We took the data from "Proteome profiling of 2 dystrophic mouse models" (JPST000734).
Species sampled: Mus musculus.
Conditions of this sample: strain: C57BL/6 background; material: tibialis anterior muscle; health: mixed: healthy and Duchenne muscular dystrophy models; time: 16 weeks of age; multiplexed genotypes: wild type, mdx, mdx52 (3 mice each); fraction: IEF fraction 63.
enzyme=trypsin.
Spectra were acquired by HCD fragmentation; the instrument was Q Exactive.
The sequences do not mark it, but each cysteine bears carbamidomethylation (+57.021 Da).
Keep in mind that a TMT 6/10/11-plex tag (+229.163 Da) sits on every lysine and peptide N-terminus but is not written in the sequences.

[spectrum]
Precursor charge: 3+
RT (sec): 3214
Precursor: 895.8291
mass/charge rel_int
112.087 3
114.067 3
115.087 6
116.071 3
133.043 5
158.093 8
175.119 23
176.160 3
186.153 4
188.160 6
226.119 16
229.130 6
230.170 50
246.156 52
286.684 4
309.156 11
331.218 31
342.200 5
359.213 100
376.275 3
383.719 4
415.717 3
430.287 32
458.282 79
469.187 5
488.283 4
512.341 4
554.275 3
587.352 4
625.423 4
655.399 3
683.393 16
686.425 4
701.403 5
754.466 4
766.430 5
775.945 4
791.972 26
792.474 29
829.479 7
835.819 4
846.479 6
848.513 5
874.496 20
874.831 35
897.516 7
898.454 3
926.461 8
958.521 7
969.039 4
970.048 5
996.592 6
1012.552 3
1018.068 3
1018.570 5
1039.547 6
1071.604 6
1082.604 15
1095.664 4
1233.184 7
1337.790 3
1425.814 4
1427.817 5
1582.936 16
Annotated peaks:
175.119  y1
246.156  y2
488.283  y4
587.352  y5
686.425  y6
829.479  y7
958.521  y8
1071.604  y9
1582.936  y12
791.972  y12^2
848.513  y13^2
359.213  b1
458.282  b2
683.393  b4
158.093  y1-NH3
229.130  y2-NH3
766.430  b5-CH4SO
926.461  b6-CH4SO
1039.547  b7-CH4SO
331.218  a1
430.287  a2
655.399  a4
874.496  precursor-CH4SO^3
226.119  int PQ
342.200  int E[+14.0157]VV
512.341  int PGK
625.423  int IPGK
754.466  int PGKIE
112.087  immonium R-NH3
133.043  immonium C(cam)
230.170  tag ion
792.474  y12^2+i
874.831  precursor-CH4SO^3+i
Proposed sequence: EVPQM[+15.9949]CIPGKIEE[+14.0157]VVLEAR
How sure: 0.85
Mods: oxidation on M5 and methylation on E13
Formula: C112[13C]8H203N27[15N]2O35S2
Monoisotopic mass: 2684.4647 Da
Precursor error: +0.3 ppm
Intensity explained: 80%
Backbone bonds with an ion: 13 of 18
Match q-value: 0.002
Species: Mus musculus
Measured neutral mass: 2684.465 Da